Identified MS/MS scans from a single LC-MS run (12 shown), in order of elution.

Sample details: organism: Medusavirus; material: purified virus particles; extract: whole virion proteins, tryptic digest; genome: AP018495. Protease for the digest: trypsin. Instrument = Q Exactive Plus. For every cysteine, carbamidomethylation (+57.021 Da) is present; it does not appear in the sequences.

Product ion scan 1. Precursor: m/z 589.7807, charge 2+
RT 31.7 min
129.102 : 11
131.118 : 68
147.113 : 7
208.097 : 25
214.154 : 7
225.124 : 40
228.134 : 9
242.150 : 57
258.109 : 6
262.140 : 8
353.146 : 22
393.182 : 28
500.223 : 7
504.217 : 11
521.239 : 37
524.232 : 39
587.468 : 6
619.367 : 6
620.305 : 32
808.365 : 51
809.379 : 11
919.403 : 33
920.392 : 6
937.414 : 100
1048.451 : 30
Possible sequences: {"IQEGMVQMDK": 0.99}
Molecular formula: C48H83N13O17S2 | Error: -0.2 ppm | Share of listed intensity explained: 78%
Peak labels:
129.102 : 11 y(1)-H2O
131.118 : 68 ?
147.113 : 7 y(1)
208.097 : 25 ?
214.154 : 7 a(2)
225.124 : 40 b(2)-NH3
228.134 : 9 internal-VQ
242.150 : 57 b(2)
258.109 : 6 internal-QE
262.140 : 8 y(2)
353.146 : 22 ?
393.182 : 28 y(3)
500.223 : 7 ?
504.217 : 11 y(4)-NH3
521.239 : 37 y(4)
524.232 : 39 y(9)-H2O(2+)
587.468 : 6 ?
619.367 : 6 ?
620.305 : 32 y(5)
808.365 : 51 y(7)
809.379 : 11 ?
919.403 : 33 y(8)-H2O
920.392 : 6 y(8)-NH3
937.414 : 100 y(8)
1048.451 : 30 y(9)-NH3

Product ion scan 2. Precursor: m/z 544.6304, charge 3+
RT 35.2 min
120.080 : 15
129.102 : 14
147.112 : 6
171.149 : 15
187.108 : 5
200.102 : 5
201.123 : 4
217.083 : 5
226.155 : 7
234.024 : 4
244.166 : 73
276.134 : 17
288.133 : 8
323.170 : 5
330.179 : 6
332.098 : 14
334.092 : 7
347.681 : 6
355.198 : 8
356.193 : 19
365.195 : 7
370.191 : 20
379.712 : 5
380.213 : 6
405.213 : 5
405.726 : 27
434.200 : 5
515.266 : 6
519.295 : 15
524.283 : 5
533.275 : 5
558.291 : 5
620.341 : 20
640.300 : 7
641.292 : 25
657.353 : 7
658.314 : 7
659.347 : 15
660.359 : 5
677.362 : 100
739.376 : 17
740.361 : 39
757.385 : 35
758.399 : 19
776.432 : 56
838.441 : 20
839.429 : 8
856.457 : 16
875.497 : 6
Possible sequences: {"QANKTDVVVGTFQPK": 0.99}
Molecular formula: C72H118N20O23 | Error: +0.9 ppm | Share of listed intensity explained: 76%
Peak labels:
120.080 : 15 imm(F)
129.102 : 14 y(1)-H2O
147.112 : 6 y(1)
171.149 : 15 ?
187.108 : 5 ?
200.102 : 5 b(2)
201.123 : 4 ?
217.083 : 5 internal-TD
226.155 : 7 y(2)-H2O
234.024 : 4 ?
244.166 : 73 y(2)
276.134 : 17 internal-FQ
288.133 : 8 ?
323.170 : 5 ?
330.179 : 6 y(6)-H2O(2+)
332.098 : 14 ?
334.092 : 7 ?
347.681 : 6 ?
355.198 : 8 y(3)-NH3
356.193 : 19 ?
365.195 : 7 ?
370.191 : 20 b(7)-H2O(2+)
379.712 : 5 y(7)-H2O(2+)
380.213 : 6 ?
405.213 : 5 internal-VGTF
405.726 : 27 ?
434.200 : 5 internal-GTFQ
515.266 : 6 ?
519.295 : 15 y(4)
524.283 : 5 ?
533.275 : 5 ?
558.291 : 5 ?
620.341 : 20 y(5)
640.300 : 7 b(6)-H2O
641.292 : 25 b(6)-NH3
657.353 : 7 ?
658.314 : 7 b(6)
659.347 : 15 y(6)-H2O
660.359 : 5 ?
677.362 : 100 y(6)
739.376 : 17 b(7)-H2O
740.361 : 39 b(7)-NH3
757.385 : 35 b(7)
758.399 : 19 ?
776.432 : 56 y(7)
838.441 : 20 b(8)-H2O
839.429 : 8 b(8)-NH3
856.457 : 16 b(8)
875.497 : 6 y(8)

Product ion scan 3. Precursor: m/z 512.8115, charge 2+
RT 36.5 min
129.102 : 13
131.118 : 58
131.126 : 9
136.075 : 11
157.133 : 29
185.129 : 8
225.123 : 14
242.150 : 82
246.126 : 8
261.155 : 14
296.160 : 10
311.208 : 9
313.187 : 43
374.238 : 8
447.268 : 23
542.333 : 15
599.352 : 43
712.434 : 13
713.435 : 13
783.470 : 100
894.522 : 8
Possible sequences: {"LQALGPALNK": 0.99}
Molecular formula: C46H81N13O13 | Error: +0.7 ppm | Share of listed intensity explained: 74%
Peak labels:
129.102 : 13 y(1)-H2O
131.118 : 58 ?
131.126 : 9 ?
136.075 : 11 ?
157.133 : 29 internal-AL-CO
185.129 : 8 internal-AL
225.123 : 14 b(2)-NH3
242.150 : 82 b(2)
246.126 : 8 ?
261.155 : 14 y(2)
296.160 : 10 b(3)-NH3
311.208 : 9 ?
313.187 : 43 b(3)
374.238 : 8 y(3)
447.268 : 23 ?
542.333 : 15 y(5)
599.352 : 43 y(6)
712.434 : 13 y(7)
713.435 : 13 ?
783.470 : 100 y(8)
894.522 : 8 ?

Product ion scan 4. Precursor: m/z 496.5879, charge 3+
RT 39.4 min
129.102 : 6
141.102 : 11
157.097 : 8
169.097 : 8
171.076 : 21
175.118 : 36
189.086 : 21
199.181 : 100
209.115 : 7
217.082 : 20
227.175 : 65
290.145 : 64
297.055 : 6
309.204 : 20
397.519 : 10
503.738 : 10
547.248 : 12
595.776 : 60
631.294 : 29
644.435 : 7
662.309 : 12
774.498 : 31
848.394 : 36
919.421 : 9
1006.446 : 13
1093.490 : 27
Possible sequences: {"LLAPSSAWEKDDR": 0.99}
Molecular formula: C65H102N18O22 | Error: +0.2 ppm | Share of listed intensity explained: 75%
Peak labels:
129.102 : 6 ?
141.102 : 11 internal-AP-CO
157.097 : 8 ?
169.097 : 8 internal-AP
171.076 : 21 ?
175.118 : 36 y(1)
189.086 : 21 ?
199.181 : 100 a(2)
209.115 : 7 ?
217.082 : 20 ?
227.175 : 65 b(2)
290.145 : 64 y(2)
297.055 : 6 ?
309.204 : 20 ?
397.519 : 10 y(10)(3+)
503.738 : 10 y(8)(2+)
547.248 : 12 y(9)(2+)
595.776 : 60 y(10)(2+)
631.294 : 29 y(11)(2+)
644.435 : 7 ?
662.309 : 12 y(5)
774.498 : 31 ?
848.394 : 36 y(6)
919.421 : 9 y(7)
1006.446 : 13 ?
1093.490 : 27 y(9)

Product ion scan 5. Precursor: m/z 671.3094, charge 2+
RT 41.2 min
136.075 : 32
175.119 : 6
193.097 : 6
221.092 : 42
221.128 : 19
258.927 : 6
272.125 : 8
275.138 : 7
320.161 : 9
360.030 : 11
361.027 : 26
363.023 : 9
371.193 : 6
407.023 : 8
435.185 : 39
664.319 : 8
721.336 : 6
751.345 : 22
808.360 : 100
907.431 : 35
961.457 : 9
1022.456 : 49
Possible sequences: {"YGVDVGSCEISR": 0.99}
Molecular formula: C55H88N16O21S | Error: +0.9 ppm | Share of listed intensity explained: 78%
Peak labels:
136.075 : 32 imm(Y)
175.119 : 6 y(1)
193.097 : 6 a(2)
221.092 : 42 b(2)
221.128 : 19 ?
258.927 : 6 ?
272.125 : 8 internal-GVD
275.138 : 7 ?
320.161 : 9 b(3)
360.030 : 11 ?
361.027 : 26 ?
363.023 : 9 ?
371.193 : 6 internal-GVDV
407.023 : 8 ?
435.185 : 39 b(4)
664.319 : 8 y(5)
721.336 : 6 ?
751.345 : 22 y(6)
808.360 : 100 y(7)
907.431 : 35 y(8)
961.457 : 9 ?
1022.456 : 49 y(9)

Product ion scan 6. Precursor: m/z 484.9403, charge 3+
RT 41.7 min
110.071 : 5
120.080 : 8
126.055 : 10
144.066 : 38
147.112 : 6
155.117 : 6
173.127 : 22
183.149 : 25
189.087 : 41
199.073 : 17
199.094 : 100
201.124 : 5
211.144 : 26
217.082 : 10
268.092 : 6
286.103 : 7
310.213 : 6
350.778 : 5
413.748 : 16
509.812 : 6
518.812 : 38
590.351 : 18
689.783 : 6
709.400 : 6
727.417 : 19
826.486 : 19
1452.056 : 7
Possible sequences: {"DTSIPLVHTTVAAK": 0.90}
Molecular formula: C64H109N17O21 | Error: +0.5 ppm | Share of listed intensity explained: 56%
Peak labels:
110.071 : 5 imm(H)
120.080 : 8 ?
126.055 : 10 ?
144.066 : 38 ?
147.112 : 6 y(1)
155.117 : 6 ?
173.127 : 22 ?
183.149 : 25 internal-IP-CO
189.087 : 41 a(2)
199.073 : 17 b(2)-H2O
199.094 : 100 ?
201.124 : 5 y(2)-NH3
211.144 : 26 internal-IP
217.082 : 10 b(2)
268.092 : 6 ?
286.103 : 7 b(3)-H2O
310.213 : 6 internal-PLV
350.778 : 5 ?
413.748 : 16 y(8)(2+)
509.812 : 6 y(10)-H2O(2+)
518.812 : 38 y(10)(2+)
590.351 : 18 y(6)
689.783 : 6 ?
709.400 : 6 y(7)-H2O
727.417 : 19 y(7)
826.486 : 19 y(8)
1452.056 : 7 ?

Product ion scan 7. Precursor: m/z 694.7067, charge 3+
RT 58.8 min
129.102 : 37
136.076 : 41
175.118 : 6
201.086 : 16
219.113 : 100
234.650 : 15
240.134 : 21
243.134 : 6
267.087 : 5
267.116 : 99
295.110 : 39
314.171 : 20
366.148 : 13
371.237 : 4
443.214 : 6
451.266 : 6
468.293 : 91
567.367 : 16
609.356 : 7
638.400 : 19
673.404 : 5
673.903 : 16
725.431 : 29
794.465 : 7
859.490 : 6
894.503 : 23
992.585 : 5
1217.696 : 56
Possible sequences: {"YMAELEKPGAGPLSAVPPVR": 0.99}
Molecular formula: C94H152N24O27S | Error: +0.2 ppm | Share of listed intensity explained: 74%
Peak labels:
129.102 : 37 ?
136.076 : 41 imm(Y)
175.118 : 6 y(1)
201.086 : 16 internal-AE
219.113 : 100 ?
234.650 : 15 y(4)(2+)
240.134 : 21 ?
243.134 : 6 internal-EL
267.087 : 5 ?
267.116 : 99 a(2)
295.110 : 39 b(2)
314.171 : 20 internal-AEL
366.148 : 13 b(3)
371.237 : 4 y(3)
443.214 : 6 internal-AELE
451.266 : 6 y(4)-NH3
468.293 : 91 y(4)
567.367 : 16 y(5)
609.356 : 7 y(13)(2+)
638.400 : 19 y(6)
673.404 : 5 y(14)(2+)
673.903 : 16 ?
725.431 : 29 y(7)
794.465 : 7 y(16)(2+)
859.490 : 6 ?
894.503 : 23 y(18)(2+)
992.585 : 5 y(10)
1217.696 : 56 y(13)

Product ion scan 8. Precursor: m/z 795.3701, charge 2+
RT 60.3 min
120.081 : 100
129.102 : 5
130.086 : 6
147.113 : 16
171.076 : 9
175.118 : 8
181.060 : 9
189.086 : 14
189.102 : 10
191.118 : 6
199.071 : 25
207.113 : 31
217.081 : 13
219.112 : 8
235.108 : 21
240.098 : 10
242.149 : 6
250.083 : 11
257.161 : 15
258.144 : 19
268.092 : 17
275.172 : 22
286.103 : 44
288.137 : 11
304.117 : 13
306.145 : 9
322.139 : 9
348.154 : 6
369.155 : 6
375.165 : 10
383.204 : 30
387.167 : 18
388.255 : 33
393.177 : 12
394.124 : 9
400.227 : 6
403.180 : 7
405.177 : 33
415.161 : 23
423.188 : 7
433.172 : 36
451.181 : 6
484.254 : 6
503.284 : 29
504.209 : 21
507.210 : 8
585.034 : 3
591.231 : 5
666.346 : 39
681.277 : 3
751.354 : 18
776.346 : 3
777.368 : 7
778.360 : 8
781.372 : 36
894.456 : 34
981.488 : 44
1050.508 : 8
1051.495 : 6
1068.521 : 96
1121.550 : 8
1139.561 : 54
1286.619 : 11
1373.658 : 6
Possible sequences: {"ESSFASSLDYDLQK": 0.99}
Molecular formula: C69H104N16O27 | Error: -0.0 ppm | Share of listed intensity explained: 78%
Peak labels:
120.081 : 100 imm(F)
129.102 : 5 y(1)-H2O
130.086 : 6 y(1)-NH3
147.113 : 16 y(1)
171.076 : 9 ?
175.118 : 8 ?
181.060 : 9 ?
189.086 : 14 a(2)
189.102 : 10 ?
191.118 : 6 internal-FA-CO
199.071 : 25 b(2)-H2O
207.113 : 31 internal-SF-CO
217.081 : 13 b(2)
219.112 : 8 internal-FA
235.108 : 21 internal-SF
240.098 : 10 ?
242.149 : 6 internal-LQ
250.083 : 11 ?
257.161 : 15 y(2)-H2O
258.144 : 19 y(2)-NH3
268.092 : 17 ?
275.172 : 22 y(2)
286.103 : 44 b(3)-H2O
288.137 : 11 internal-SFA-H2O
304.117 : 13 b(3)
306.145 : 9 internal-SFA
322.139 : 9 internal-SSF
348.154 : 6 ?
369.155 : 6 ?
375.165 : 10 ?
383.204 : 30 ?
387.167 : 18 ?
388.255 : 33 y(3)
393.177 : 12 internal-SSFA
394.124 : 9 internal-DYD
400.227 : 6 ?
403.180 : 7 internal-SSLD
405.177 : 33 ?
415.161 : 23 ?
423.188 : 7 a(4)
433.172 : 36 b(4)-H2O
451.181 : 6 b(4)
484.254 : 6 ?
503.284 : 29 y(4)
504.209 : 21 b(5)-H2O
507.210 : 8 internal-LDYD
585.034 : 3 ?
591.231 : 5 ?
666.346 : 39 y(5)
681.277 : 3 ?
751.354 : 18 ?
776.346 : 3 ?
777.368 : 7 ?
778.360 : 8 ?
781.372 : 36 y(6)
894.456 : 34 y(7)
981.488 : 44 y(8)
1050.508 : 8 y(9)-H2O
1051.495 : 6 y(9)-NH3
1068.521 : 96 y(9)
1121.550 : 8 y(10)-H2O
1139.561 : 54 y(10)
1286.619 : 11 y(11)
1373.658 : 6 y(12)

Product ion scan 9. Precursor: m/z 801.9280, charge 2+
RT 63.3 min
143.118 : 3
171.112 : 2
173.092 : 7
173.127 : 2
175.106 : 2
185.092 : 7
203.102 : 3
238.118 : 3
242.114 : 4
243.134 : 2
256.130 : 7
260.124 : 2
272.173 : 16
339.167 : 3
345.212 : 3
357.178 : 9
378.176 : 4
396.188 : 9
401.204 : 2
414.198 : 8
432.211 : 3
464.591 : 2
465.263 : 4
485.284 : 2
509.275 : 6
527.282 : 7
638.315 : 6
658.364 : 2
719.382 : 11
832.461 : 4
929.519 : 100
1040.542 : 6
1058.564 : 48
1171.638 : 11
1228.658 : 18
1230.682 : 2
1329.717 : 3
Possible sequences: {"ATTTGIEPISFNVPR": 0.99}
Molecular formula: C71H115N19O23 | Error: +0.1 ppm | Share of listed intensity explained: 87%
Peak labels:
143.118 : 3 internal-GI-CO
171.112 : 2 internal-GI
173.092 : 7 b(2)
173.127 : 2 ?
175.106 : 2 internal-TT-CO
185.092 : 7 internal-TT-H2O
203.102 : 3 internal-TT
238.118 : 3 ?
242.114 : 4 internal-TTG-H2O
243.134 : 2 internal-IE
256.130 : 7 b(3)-H2O
260.124 : 2 internal-TTG
272.173 : 16 y(2)
339.167 : 3 ?
345.212 : 3 ?
357.178 : 9 b(4)-H2O
378.176 : 4 ?
396.188 : 9 ?
401.204 : 2 internal-TGIE
414.198 : 8 b(5)-H2O
432.211 : 3 b(5)
464.591 : 2 ?
465.263 : 4 y(8)(2+)
485.284 : 2 y(4)
509.275 : 6 ?
527.282 : 7 b(6)-H2O
638.315 : 6 ?
658.364 : 2 ?
719.382 : 11 y(6)
832.461 : 4 y(7)
929.519 : 100 y(8)
1040.542 : 6 y(9)-H2O
1058.564 : 48 y(9)
1171.638 : 11 y(10)
1228.658 : 18 y(11)
1230.682 : 2 ?
1329.717 : 3 y(12)

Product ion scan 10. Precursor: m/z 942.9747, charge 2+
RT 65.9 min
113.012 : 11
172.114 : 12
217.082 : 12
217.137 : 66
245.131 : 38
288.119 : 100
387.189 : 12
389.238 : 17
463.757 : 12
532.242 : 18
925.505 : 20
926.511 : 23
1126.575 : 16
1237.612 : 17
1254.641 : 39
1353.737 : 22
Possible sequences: {"MISEAVQSNPYYLELK": 0.90}
Molecular formula: C85H133N19O27S | Error: +0.5 ppm | Share of listed intensity explained: 87%
Peak labels:
113.012 : 11 ?
172.114 : 12 ?
217.082 : 12 internal-SE
217.137 : 66 a(2)
245.131 : 38 b(2)
288.119 : 100 internal-SEA
387.189 : 12 internal-SEAV
389.238 : 17 y(3)
463.757 : 12 ?
532.242 : 18 b(5)
925.505 : 20 y(7)
926.511 : 23 y(7) iso1
1126.575 : 16 y(9)
1237.612 : 17 y(10)-NH3
1254.641 : 39 y(10)
1353.737 : 22 ?

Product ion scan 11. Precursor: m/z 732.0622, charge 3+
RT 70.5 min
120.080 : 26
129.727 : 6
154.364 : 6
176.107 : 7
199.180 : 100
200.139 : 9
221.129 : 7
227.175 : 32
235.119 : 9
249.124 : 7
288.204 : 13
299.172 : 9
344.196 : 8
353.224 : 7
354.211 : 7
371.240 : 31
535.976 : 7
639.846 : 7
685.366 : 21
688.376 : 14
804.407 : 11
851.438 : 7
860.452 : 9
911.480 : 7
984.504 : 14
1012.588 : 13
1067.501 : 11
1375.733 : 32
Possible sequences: {"LIFTLACPHETLINAEPVR": 0.90}
Molecular formula: C99H160N26O28S | Error: +1.4 ppm | Share of listed intensity explained: 79%
Peak labels:
120.080 : 26 imm(F)
129.727 : 6 ?
154.364 : 6 ?
176.107 : 7 ?
199.180 : 100 a(2)
200.139 : 9 ?
221.129 : 7 internal-FT-CO
227.175 : 32 b(2)
235.119 : 9 internal-PH
249.124 : 7 internal-FT
288.204 : 13 ?
299.172 : 9 internal-INA
344.196 : 8 ?
353.224 : 7 ?
354.211 : 7 y(3)-NH3
371.240 : 31 y(3)
535.976 : 7 ?
639.846 : 7 y(11)(2+)
685.366 : 21 y(6)
688.376 : 14 y(12)(2+)
804.407 : 11 ?
851.438 : 7 y(15)-H2O(2+)
860.452 : 9 y(15)(2+)
911.480 : 7 ?
984.504 : 14 y(17)(2+)
1012.588 : 13 y(9)
1067.501 : 11 ?
1375.733 : 32 y(12)

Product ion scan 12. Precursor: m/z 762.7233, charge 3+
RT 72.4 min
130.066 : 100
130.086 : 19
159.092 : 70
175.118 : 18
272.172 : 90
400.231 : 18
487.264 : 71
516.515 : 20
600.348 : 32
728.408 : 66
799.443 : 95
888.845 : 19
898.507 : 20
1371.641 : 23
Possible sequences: {"IDVYHIESGTWSVAQLSQPR": 0.90}
Molecular formula: C102H156N28O32 | Error: +1.8 ppm | Share of listed intensity explained: 73%
Peak labels:
130.066 : 100 ?
130.086 : 19 ?
159.092 : 70 imm(W)
175.118 : 18 y(1)
272.172 : 90 y(2)
400.231 : 18 y(3)
487.264 : 71 y(4)
516.515 : 20 ?
600.348 : 32 y(5)
728.408 : 66 y(6)
799.443 : 95 y(7)
888.845 : 19 ?
898.507 : 20 y(8)
1371.641 : 23 ?